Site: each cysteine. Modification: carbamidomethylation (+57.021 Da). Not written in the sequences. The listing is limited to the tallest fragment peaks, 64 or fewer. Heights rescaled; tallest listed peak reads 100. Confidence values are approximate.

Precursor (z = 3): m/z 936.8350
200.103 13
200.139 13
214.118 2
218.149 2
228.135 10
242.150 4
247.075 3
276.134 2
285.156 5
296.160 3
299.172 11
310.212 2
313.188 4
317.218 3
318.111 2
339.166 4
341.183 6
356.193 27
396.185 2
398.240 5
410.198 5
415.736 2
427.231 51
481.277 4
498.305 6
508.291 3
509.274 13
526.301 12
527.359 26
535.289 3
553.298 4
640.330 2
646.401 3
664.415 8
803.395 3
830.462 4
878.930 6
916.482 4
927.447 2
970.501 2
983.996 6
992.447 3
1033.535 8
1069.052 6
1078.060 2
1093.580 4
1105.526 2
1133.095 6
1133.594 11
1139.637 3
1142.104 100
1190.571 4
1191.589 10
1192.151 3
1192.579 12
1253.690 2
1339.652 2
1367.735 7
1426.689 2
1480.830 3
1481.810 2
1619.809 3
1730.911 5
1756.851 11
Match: NLQAVPPTGSISYINNSTSSIHPIVAK (firm)
Mods: none | Precursor error: +0.5 ppm | Cleavages seen: 14 of 26 | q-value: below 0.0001 | Protein match: Ribonucleoside-diphosphate reductase (Pden_4377, A1BA97) | Position in protein: 576-602 | Taxon: Paracoccus denitrificans
Assignments: 200.103 int QA | 200.139 a2 | 218.149 y2 | 228.135 b2 | 242.150 int LQ | 296.160 int PPT | 299.172 int QAV | 310.212 int PIV | 313.188 int LQA | 317.218 y3 | 339.166 b3-NH3 | 356.193 b3 | 427.231 b4 | 498.305 a5 | 508.291 b5-H2O | 509.274 b5-NH3 | 526.301 b5 | 527.359 y5 | 553.298 int PPTGSI | 664.415 y6 | 1093.580 y21++ | 1133.095 y22-H2O++ | 1133.594 y22-NH3++ | 1139.637 y11 | 1142.104 y22++ | 1253.690 y12 | 1367.735 y13 | 1480.830 y14 | 1730.911 y16

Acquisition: The biological material was derived from Paracoccus denitrificans PD1222. Conditions of this sample: strain: PD1222; material: cells; time: mid-exponential phase; extract: SDS lysate, tryptic peptides (SP3). Proteins were cut into peptides with trypsin. Instrument used: Q Exactive.